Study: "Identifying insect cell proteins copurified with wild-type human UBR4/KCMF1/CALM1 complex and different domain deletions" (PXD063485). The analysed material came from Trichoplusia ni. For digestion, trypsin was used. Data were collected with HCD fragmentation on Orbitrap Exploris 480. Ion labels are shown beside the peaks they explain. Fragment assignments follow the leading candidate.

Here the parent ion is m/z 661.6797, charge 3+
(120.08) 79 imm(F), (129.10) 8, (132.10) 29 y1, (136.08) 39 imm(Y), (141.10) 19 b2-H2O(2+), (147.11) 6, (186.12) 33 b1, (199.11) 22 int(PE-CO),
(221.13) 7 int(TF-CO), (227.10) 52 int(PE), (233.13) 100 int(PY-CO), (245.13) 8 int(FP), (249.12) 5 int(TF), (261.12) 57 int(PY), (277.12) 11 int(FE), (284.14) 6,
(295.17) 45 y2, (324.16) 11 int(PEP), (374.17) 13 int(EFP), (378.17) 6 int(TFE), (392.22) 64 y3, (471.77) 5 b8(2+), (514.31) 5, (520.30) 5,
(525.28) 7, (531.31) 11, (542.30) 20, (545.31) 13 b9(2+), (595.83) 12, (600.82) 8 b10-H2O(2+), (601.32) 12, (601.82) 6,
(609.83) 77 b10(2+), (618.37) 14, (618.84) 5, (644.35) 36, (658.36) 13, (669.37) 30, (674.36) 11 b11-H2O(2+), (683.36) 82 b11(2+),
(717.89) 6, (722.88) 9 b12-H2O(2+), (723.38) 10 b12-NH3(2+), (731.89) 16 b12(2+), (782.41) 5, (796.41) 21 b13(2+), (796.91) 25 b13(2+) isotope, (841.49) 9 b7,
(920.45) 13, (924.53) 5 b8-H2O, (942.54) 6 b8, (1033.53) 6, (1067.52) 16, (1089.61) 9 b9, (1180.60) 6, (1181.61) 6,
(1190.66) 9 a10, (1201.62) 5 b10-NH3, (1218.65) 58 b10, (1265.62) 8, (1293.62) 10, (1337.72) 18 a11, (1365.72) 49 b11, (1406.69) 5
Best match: [+57.0215]-KLTGREVTFEFPEPYL (confidence 60%); else K[+57.0215]LTGREVTFEFPEPYL (confidence 20%)